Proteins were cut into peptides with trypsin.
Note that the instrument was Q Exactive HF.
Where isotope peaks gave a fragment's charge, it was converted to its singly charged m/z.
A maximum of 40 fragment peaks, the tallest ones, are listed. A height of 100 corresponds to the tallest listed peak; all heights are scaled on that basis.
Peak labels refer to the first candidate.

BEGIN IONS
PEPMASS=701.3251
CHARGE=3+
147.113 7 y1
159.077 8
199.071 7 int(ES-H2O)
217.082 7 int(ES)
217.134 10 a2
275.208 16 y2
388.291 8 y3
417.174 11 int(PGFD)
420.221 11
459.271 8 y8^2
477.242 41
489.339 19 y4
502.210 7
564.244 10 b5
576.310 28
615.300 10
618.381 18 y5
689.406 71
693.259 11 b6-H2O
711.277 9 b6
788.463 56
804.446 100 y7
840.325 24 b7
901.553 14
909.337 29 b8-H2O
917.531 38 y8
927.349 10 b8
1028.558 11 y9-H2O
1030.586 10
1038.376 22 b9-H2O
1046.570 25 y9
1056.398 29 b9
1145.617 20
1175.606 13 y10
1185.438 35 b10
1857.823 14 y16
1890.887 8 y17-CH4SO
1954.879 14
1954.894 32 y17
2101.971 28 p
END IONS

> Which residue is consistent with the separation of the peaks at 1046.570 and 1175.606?
Observed 129.036, residue mass 129.043, matched to glutamate (E).

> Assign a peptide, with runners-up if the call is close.
FPGFDM(ox)ESEELDAETLKK, high, 99%